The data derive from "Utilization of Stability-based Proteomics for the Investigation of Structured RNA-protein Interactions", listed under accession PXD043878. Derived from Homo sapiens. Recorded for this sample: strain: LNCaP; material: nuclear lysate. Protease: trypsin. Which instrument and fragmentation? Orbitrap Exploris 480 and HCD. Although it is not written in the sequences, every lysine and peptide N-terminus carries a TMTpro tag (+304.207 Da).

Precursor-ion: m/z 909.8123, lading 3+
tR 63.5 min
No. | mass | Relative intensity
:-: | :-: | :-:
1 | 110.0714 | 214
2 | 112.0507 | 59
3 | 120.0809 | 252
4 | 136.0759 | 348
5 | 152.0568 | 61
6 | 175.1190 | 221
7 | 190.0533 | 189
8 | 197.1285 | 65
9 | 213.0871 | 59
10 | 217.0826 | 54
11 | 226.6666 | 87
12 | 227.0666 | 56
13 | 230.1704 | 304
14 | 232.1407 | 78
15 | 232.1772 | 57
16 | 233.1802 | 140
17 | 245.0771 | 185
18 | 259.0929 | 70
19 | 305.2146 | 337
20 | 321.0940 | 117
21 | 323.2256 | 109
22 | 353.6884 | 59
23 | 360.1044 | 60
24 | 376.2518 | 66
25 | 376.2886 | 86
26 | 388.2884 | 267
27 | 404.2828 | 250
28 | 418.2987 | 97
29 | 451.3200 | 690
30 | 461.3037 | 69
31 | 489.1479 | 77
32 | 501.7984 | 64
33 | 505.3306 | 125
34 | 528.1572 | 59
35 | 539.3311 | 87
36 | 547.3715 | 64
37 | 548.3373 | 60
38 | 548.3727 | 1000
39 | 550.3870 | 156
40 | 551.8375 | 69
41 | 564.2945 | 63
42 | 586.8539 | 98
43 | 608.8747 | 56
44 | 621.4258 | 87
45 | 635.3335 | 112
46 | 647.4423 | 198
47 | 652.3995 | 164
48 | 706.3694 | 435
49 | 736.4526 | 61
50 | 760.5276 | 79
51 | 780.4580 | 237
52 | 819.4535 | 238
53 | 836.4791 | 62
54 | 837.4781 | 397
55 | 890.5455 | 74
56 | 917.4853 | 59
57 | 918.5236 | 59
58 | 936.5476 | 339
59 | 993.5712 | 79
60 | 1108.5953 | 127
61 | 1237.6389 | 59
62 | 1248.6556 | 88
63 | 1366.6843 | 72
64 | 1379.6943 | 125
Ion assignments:
* 451.3200 = y1
* 548.3727 = y2
* 647.4423 = y3
* 760.5276 = y4
* 404.2828 = b1
* 505.3306 = b2
* 652.3995 = b3
* 780.4580 = b4
* 837.4781 = b5
* 936.5476 = b6
* 993.5712 = b7
* 1108.5953 = b8
* 1237.6389 = b9
* 1366.6843 = b10
* 376.2886 = a1
* 197.1285 = VP internal
* 217.0826 = DE-CO internal
* 227.0666 = DE-H2O internal
* 245.0771 = DE internal
* 259.0929 = EE internal
* 360.1044 = DED internal
* 489.1479 = DEED internal
* 120.0809 = imm F
* 305.2146 = cleaved tag
Top hit: VTFQGVGDEEDEDEIIVPK - very high
Monoisotopic mass: 2726.4148 Da | Bonds covered: 14 of 18 | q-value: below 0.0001 | Precursor neutral mass: 2726.415 Da